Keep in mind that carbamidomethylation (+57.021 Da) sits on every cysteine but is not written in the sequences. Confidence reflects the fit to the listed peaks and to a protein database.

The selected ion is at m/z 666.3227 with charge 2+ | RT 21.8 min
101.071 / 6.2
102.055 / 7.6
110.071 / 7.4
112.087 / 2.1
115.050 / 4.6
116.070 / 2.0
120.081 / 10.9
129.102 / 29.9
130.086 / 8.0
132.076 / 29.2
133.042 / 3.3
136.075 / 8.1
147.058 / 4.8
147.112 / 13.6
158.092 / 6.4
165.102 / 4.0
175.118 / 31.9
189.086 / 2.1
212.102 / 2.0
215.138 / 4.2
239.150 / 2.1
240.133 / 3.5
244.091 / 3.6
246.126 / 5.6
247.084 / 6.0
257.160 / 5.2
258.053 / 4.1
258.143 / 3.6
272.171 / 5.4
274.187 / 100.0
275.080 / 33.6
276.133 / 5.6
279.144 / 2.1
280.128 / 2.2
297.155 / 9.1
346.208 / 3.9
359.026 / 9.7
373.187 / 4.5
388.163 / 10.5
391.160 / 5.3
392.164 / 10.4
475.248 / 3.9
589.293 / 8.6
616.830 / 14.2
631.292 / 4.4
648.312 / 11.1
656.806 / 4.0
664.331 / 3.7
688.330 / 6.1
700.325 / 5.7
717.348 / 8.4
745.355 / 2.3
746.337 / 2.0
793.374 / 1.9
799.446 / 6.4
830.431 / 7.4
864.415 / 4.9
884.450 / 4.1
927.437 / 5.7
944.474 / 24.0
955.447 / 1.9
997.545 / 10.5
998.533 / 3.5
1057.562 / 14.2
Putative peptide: NCINLQNEAQK
Confidence: 0.99
PTMs: only the fixed ones
Formula: C53H90N18O20S
Theoretical neutral mass: 1330.6299 Da
Share of listed intensity explained: 36%
Bond coverage: 8 of 10
Organism: Homo sapiens
Precursor neutral mass: 1330.631 Da
Stretches of unproven order: N1-C2, A9-Q10
What each peak is: 101.07 [imm. Q], 102.06 [imm. E], 129.10 [y1-H2O], 130.09 [y1-NH3], 133.04 [imm. C(cam)], 147.11 [y1], 247.08 [a2], 257.16 [y2-H2O], 258.05 [b2-NH3], 258.14 [y2-NH3], 275.08 [b2], 346.21 [y3], 388.16 [b3], 475.25 [y4], 589.29 [y5], 700.33 [y6-NH3], 717.35 [y6], 830.43 [y7], 944.47 [y8], 1057.56 [y9]

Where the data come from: The sample is from Homo sapiens. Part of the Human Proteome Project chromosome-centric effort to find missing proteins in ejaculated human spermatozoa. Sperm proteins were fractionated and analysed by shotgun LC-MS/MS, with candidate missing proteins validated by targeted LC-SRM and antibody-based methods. Experimental condition: material: ejaculated spermatozoa. Proteolysis: trypsin. Precursor fragmentation: HCD.